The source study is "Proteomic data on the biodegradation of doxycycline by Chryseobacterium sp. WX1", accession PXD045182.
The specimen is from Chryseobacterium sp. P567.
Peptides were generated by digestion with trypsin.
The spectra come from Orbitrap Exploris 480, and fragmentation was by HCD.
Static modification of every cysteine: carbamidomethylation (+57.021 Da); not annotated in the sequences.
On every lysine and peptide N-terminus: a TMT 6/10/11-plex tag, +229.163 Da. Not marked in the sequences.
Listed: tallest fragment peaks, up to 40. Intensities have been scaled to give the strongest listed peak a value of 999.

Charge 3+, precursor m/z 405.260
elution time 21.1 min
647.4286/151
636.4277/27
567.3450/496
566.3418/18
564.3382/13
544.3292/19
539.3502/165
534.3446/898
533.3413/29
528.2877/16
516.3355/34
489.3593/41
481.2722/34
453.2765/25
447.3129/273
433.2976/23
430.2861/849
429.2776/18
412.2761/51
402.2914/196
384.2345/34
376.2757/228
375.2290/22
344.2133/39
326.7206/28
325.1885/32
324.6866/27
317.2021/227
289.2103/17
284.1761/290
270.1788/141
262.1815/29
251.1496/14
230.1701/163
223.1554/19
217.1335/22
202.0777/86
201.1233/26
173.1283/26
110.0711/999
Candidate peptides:
* SIHISAK - 0.99
Mods: only the fixed ones | Chemical formula: C49[13C]8H98N12[15N]2O14 | Matched intensity: 89% | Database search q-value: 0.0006
Ions assigned: 110.0711 [imm. H]; 173.1283 [IS-CO internal]; 201.1233 [IS internal]; 223.1554 [IH-CO internal]; 230.1701 [intact tag]; 251.1496 [IH internal]; 284.1761 [b3++]; 289.2103 [a1]; 317.2021 [b1]; 375.2290 [b5-H2O++]; 376.2757 [y1]; 384.2345 [b5++]; 402.2914 [a2]; 412.2761 [b2-H2O]; 430.2861 [b2]; 447.3129 [y2]; 516.3355 [y3-H2O]; 534.3446 [y3]; 539.3502 [a3]; 567.3450 [b3]; 647.4286 [y4]